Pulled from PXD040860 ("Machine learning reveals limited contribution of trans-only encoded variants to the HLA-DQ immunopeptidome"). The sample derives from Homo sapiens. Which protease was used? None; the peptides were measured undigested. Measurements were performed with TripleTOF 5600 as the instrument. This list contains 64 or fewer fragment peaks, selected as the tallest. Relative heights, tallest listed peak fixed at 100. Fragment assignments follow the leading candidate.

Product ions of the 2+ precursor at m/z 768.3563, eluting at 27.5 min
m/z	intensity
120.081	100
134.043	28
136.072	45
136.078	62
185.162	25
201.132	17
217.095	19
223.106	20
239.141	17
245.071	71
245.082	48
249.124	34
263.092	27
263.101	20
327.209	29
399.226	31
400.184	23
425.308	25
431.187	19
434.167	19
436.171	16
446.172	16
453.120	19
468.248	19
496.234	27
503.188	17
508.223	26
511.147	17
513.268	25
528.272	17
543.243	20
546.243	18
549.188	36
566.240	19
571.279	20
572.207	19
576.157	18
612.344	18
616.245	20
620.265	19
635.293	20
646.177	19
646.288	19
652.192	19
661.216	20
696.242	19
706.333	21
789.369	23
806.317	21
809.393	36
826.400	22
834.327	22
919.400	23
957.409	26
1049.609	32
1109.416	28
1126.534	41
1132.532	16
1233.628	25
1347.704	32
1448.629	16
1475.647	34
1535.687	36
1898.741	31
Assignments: 120.081 imm. F | 134.043 y1 | 185.162 a2 | 245.082 y2-H2O | 263.092 y2 | 327.209 b3 | 612.344 b6 | 696.242 y6 | 1126.534 b11 | 1535.687 p
Best candidate: IVNLGDIDNDGFED
Confidence: 90%
Formula: C65H98N16O27
Matched intensity: 22%
From protein: Integrin alpha-4 (ITGA4, P13612)
Location: 372-385
Taxon: Homo sapiens